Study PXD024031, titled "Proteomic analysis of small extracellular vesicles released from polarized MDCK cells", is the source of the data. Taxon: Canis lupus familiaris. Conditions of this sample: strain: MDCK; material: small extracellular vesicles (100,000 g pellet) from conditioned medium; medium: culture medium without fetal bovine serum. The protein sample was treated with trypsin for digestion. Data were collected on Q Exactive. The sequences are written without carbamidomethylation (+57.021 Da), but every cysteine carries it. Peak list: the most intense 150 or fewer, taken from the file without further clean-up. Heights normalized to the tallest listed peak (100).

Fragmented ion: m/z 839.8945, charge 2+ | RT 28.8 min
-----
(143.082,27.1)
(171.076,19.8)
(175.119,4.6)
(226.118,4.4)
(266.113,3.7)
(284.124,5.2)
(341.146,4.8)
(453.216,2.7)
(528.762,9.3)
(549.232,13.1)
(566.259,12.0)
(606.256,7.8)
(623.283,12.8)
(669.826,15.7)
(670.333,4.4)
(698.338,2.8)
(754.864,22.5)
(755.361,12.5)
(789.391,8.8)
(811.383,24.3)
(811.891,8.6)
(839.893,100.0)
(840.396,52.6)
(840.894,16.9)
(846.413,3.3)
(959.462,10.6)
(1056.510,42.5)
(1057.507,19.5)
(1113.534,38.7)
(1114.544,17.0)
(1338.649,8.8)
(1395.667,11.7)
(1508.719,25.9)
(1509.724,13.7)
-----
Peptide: GP[+15.9949]P[+15.9949]GPQGPP[+15.9949]GP[+15.9949]P[+15.9949]GPSFR, probability 0.35 or GP[+15.9949]P[+15.9949]GPQGPP[+15.9949]GPP[+15.9949]GP[+15.9949]SFR, probability 0.35 or other, probability 0.30
Neutral mass: 1677.774 Da
Ion assignments, assuming the first:
143.082	a2
171.076	b2
175.119	y1
226.118	internal PQ
266.113	b3-H2O
284.124	b3
341.146	b4
528.762	y10^2
549.232	b6-NH3
566.259	b6
606.256	b7-NH3
623.283	b7
669.826	y13^2
670.333	y13^2+i
698.338	y14^2
754.864	y15^2
755.361	y15^2+i
789.391	y7
811.383	y16^2
811.891	y16^2+i
839.893	p^2
840.396	p^2+i
840.894	p^2+2i
846.413	y8
959.462	y9
1056.510	y10
1057.507	y10+i
1113.534	y11
1114.544	y11+i
1338.649	y13
1395.667	y14
1508.719	y15
1509.724	y15+i